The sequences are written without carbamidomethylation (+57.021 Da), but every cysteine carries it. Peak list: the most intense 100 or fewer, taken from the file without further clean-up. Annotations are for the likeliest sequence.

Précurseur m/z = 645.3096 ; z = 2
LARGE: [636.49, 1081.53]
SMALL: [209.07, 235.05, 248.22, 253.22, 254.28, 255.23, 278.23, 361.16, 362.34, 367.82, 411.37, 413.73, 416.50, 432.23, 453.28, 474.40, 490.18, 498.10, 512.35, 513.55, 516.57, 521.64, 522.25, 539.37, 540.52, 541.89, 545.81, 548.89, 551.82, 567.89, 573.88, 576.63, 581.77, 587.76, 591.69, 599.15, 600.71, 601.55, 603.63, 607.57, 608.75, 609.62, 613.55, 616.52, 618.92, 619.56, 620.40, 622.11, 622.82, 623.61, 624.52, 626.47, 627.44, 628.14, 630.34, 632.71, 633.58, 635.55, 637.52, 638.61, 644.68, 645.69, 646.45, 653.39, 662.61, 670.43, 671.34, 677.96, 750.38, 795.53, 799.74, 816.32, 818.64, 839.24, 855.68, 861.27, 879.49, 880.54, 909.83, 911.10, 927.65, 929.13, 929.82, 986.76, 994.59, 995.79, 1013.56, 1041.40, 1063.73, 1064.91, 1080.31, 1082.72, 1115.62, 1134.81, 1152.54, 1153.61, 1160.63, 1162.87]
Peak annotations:
y3 +GER	361.16
y6 +IYL	750.38
y7 +E	879.49
y8 +D	994.59
y9 +S	1081.53
y10 +A	1152.54
b2 +HA	209.07
b4 +SD	411.37
b7 +EIY	816.32
b10 +LGE	1115.62
y9-H2O	1063.73
prec-H2O^2	636.49
y7 isotope	880.54
y8 isotope	995.79
y9-H2O isotope	1064.91
y9 isotope	1082.72
y10 isotope	1153.61
Best candidate: HASDEIYLGER
Match confidence: 50%
Close rivals: HASDELYLGER (50%)
The sequence fits with Ile and with Leu.

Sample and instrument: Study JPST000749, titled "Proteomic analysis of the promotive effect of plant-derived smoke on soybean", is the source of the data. Recorded for this sample: organism: Glycine max (soybean). The protease used was trypsin. Measured on LTQ Orbitrap. Fragments were measured at unit resolution, so match them within 0.5 m/z.